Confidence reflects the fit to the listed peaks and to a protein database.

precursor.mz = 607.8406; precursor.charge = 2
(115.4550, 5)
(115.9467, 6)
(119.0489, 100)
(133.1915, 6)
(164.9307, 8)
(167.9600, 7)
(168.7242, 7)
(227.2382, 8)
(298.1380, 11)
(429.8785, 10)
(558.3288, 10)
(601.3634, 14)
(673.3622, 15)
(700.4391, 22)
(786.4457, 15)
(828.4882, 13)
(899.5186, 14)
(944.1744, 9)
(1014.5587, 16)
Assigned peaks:
700.4391  y6
1014.5587  y9
899.5186  y8
601.3634  y5
828.4882  y7
298.1380  b3-H2O
Top candidate: VTDAQVEIAIR [99%]
Precursor mass error: -0.0 ppm
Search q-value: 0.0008
Measured neutral mass: 1213.667 Da
Residues the ladder does not order: V1-T2, E7-R11

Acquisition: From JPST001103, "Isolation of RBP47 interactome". Biological source: Arabidopsis thaliana. The study asks whether the stress granule protein TSN acts as a scaffold for stress granule composition in Arabidopsis. GFP-RBP47 protein complexes were immunoprecipitated from leaves of wild-type and tsn1 tsn2 double knockout plants under normal (23°C) or heat stress (39°C, 60 min) conditions. Free-GFP plants were the control, with two biological replicates. Leaf extracts immunoprecipitated with anti-GFP magnetic beads (µMACS), on-bead trypsin digestion, stage-tip desalting; nanoLC C18 (Waters BEH, 25 cm) on Orbitrap Eclipse, DDA HCD, label-free iBAQ quantification in MaxQuant. Recorded for this sample: material: leaf; extract: anti-GFP immunoprecipitate, on-bead tryptic digest. The digesting enzyme was trypsin.